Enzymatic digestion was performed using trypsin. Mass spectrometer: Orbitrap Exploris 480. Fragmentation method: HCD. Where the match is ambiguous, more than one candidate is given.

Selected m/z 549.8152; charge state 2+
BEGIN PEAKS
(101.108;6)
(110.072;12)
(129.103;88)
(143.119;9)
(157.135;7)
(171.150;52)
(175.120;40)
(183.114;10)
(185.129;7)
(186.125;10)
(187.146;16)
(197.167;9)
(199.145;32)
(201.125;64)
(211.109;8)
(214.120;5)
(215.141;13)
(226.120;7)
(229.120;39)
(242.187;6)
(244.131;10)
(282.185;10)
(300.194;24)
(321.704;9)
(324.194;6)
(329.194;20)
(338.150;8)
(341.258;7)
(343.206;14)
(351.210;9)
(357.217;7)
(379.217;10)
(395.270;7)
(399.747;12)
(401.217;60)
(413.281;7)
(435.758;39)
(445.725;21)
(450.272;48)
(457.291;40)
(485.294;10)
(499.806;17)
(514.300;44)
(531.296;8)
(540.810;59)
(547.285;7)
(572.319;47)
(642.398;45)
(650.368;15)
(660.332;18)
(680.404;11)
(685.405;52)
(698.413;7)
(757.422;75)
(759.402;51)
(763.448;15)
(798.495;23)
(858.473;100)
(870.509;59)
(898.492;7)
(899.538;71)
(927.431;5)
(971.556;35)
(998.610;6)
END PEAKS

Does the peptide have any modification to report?
No reportable modification.

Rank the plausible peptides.
EVLDKLPER (prob. 99%)

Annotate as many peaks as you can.
175.120 (y1), 401.217 (y3), 514.300 (y4), 642.398 (y5), 321.704 (y5++), 757.422 (y6), 379.217 (y6++), 870.509 (y7), 435.758 (y7++), 485.294 (y8++), 229.120 (b2), 698.413 (b6), 211.109 (b2-H2O), 324.194 (b3-H2O), 680.404 (b6-H2O), 201.125 (a2), 540.810 (p-H2O++), 357.217 (internal LDK), 101.108 (imm K)
Probable co-eluting peptide: VVTLLDKPGR (2+, m/z 549.34): 199.145 (b2), 300.194 (b3), 329.194 (y3), 413.281 (b4), 457.291 (y4), 572.319 (y5), 685.405 (y6), 899.538 (y8), 998.610 (y9)